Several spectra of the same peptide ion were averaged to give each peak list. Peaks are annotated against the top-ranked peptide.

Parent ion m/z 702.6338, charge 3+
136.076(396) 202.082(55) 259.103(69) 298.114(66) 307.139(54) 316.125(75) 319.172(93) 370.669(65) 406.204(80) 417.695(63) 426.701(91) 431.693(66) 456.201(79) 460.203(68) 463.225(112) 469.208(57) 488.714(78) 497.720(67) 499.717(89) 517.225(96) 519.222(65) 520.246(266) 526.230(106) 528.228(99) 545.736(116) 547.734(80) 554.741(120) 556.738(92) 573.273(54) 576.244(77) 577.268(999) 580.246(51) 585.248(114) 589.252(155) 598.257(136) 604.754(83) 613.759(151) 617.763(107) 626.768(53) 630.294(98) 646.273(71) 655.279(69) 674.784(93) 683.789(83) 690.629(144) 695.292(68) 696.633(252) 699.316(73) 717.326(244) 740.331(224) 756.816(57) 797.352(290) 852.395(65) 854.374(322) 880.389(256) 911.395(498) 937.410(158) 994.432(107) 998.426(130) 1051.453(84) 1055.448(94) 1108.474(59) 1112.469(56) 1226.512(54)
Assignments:
136.076,Imm-Y
202.082,b3
259.103,b4
298.114,b5-H2O
316.125,b5
370.669,y8^2
456.201,y11^2
499.717,y12^2
519.222,y13-H2O^2
528.228,y13^2
695.292,y17^2
696.633,precursor-H2O^3
740.331,y8
797.352,y9
854.374,y10
911.395,y11
998.426,y12
1055.448,y13
Best hit: GGSGGGGSISGGGYGSGGGSGGRYGSG [good, 90%]
Modified residues: none | Monoisotopic mass: 2104.8795 Da | Explained intensity: 35% | Backbone bonds with an ion: 10 of 26 | Protein match: Keratin, type II cytoskeletal 2 epidermal (KRT2, P35908) | Location: 550-576 | Organism: Homo sapiens | Residues whose order the peaks leave open: G1-S3, G6-S10, G11-Y14, S20-G27

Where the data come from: The sample originates from Homo sapiens. Fragmentation was carried out by HCD.